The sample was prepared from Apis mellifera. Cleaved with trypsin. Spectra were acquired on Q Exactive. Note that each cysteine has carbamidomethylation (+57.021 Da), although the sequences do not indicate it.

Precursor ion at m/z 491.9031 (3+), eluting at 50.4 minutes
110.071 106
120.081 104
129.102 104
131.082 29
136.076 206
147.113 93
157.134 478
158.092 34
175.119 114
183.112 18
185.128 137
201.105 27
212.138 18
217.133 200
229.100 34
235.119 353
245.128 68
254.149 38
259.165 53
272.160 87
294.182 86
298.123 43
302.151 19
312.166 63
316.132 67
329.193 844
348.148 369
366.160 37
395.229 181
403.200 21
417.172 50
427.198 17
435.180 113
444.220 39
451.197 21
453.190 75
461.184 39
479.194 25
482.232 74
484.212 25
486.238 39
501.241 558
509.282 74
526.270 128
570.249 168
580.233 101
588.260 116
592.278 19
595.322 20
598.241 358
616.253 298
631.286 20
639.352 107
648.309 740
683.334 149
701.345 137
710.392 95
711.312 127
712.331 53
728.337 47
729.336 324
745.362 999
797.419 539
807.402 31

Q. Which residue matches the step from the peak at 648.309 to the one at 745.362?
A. The gap comes to 97.053. The residue that fits is proline (P), residue mass 97.053.

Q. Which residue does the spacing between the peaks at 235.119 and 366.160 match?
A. That is a gap of 131.041, so it matches methionine (M) (residue mass 131.040).

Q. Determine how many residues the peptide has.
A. The peptide has 13 residues.

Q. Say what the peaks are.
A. y1 +R at 175.119 | y3 +GP at 329.193 | y4 +D at 444.220 | y5 +G at 501.241 | y6 +F at 648.309 | y7 +P at 745.362 | b2 +HP at 235.119 | b3 +M at 366.160 | b4 +S at 453.190 | b5 +Y at 616.253 | b6 +L at 729.336 | y1-17 at 158.092 | y3-17 at 312.166 | y4-17 at 427.198 | y5-17 at 484.212 | y6-17 at 631.286 | y7-17 at 728.337 | b3-18 at 348.148 | b4-18 at 435.180 | b5-18 at 598.241 | a5 at 588.260 | a6 at 701.345 | PM-28 internal at 201.105 | PF-28 internal at 217.133 | PM internal at 229.100 | PF internal at 245.128 | PMS-18 internal at 298.123 | PFG internal at 302.151 | PMS internal at 316.132 | PMSY internal at 479.194 | PMSYL internal at 592.278 | Imm-H at 110.071 | Imm-F at 120.081 | Imm-Y at 136.076

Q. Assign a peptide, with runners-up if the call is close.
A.
1) HPMSYLPFGDGPR	99%

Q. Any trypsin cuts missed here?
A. Zero.

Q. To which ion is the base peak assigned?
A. That peak, m/z 745.362, is y7: the last 7 residues (PFGDGPR), charge 1+.

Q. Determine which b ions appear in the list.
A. b2, b3, b4, b5 and b6.